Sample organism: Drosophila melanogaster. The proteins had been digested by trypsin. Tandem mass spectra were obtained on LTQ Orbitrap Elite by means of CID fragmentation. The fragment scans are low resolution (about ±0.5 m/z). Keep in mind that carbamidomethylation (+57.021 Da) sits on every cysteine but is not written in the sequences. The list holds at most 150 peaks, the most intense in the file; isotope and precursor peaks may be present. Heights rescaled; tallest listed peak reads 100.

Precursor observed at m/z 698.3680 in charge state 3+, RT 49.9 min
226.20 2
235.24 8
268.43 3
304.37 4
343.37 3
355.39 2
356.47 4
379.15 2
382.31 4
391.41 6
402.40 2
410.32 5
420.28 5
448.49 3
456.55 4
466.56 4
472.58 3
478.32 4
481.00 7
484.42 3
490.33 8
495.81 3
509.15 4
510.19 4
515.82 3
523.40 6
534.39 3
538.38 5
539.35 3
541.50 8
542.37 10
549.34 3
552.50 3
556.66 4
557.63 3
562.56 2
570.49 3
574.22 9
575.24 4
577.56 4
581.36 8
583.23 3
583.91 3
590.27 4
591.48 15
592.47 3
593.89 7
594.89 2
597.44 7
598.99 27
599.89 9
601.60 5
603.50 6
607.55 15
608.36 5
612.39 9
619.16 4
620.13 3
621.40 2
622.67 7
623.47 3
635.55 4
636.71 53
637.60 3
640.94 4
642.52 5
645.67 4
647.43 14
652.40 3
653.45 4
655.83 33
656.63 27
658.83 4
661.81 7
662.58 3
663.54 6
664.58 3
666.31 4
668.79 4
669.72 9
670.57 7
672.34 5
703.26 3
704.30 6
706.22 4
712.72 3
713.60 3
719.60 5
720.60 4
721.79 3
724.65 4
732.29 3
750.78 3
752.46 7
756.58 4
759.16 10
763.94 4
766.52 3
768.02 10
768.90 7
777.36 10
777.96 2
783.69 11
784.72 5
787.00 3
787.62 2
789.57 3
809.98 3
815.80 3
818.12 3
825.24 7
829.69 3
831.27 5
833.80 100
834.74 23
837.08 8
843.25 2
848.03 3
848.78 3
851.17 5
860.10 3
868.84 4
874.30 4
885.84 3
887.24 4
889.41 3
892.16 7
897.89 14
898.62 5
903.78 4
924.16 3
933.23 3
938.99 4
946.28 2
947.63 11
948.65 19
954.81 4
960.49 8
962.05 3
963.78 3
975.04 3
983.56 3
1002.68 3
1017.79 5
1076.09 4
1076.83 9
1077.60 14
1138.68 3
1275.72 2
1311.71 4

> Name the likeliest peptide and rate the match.
1. ADLKLELPHENELTVSER, probability 0.99

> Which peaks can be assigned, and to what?
304.37	y2
391.41	y3
490.33	y4
591.48	y5
947.63	y8
1076.83	y9
607.55	y10++
655.83	y11++
777.36	y13++
833.80	y14++
897.89	y15++
636.71	y16+++
541.50	b5
783.69	b7
1017.79	b9
574.22	b10++
768.02	y13-H2O++
592.47	y5 isotope
784.72	b7 isotope

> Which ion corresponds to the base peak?
The peak at m/z 833.80 belongs to y14++, i.e. the last 14 residues (LELPHENELTVSER), charge 2+.

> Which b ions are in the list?
b5, b7, b9 and b10.